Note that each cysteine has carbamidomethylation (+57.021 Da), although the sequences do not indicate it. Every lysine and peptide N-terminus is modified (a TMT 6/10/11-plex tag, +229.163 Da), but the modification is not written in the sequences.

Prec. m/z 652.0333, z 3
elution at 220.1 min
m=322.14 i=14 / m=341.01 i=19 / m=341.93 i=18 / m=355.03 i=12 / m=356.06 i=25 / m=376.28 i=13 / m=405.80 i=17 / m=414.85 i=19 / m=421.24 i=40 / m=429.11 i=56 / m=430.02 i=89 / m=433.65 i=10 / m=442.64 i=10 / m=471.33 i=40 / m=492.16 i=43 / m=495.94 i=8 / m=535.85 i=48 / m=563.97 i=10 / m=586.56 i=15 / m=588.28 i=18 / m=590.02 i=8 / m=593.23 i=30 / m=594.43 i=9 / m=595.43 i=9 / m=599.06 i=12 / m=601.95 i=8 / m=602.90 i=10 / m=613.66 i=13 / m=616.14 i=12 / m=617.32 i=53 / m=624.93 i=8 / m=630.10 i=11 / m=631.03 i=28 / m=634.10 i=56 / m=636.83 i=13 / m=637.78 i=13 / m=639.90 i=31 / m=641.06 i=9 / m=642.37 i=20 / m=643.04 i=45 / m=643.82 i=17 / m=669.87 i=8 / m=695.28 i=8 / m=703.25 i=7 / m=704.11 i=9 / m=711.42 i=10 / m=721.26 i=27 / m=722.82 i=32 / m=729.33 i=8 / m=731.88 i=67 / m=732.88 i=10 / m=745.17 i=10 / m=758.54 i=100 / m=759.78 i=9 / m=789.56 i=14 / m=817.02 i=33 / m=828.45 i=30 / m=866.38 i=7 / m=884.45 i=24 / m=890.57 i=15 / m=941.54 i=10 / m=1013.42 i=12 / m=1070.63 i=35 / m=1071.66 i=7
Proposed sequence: SLLVSVLEYQTAVM[Oxidation]R
Match probability: 0.99
Modified residues: oxidation on M14 | Calculated mass: 1953.0808 Da | Error: -1.4 ppm | Bonds covered: 11 of 14 | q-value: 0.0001 | Protein match: Coatomer subunit beta' (Copb2, O35142) | Protein's organism: Rattus norvegicus | Measured neutral mass: 1953.078 Da | Termini: one end was not made by the enzyme | Order not shown by the fragments: S1-V4
Marked peaks:
b12-18^2	758.54
b11^2	731.88
b9^2	617.32
b8^2	535.85
y4	492.16
b7^2	471.33
y3	421.24
b8	1070.63
b13^2	817.02
b11-18^2	722.82
b6	828.45
y5	593.23
y6	721.26
y7	884.45
b4	642.37
b14^2	890.57
y2	322.14
y8	1013.42
y9^2	563.97
b7	941.54
b5-18	711.42
y7^2	442.64
b5	729.33
y7-18	866.38
b8 iso1	1071.66
y6-18	703.25

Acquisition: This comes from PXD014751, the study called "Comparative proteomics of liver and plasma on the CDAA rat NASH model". The biological material was derived from Rattus norvegicus. The sample: strain: Han Wistar (RjHan:WI); time: 12 weeks on diet; diet: CDAA and CSAA animals mixed in one TMT plex. The peptides come from proteins digested with trypsin. Instrument: Orbitrap Fusion Lumos, CID. Fragment masses are of low resolution, good to about 0.5 m/z.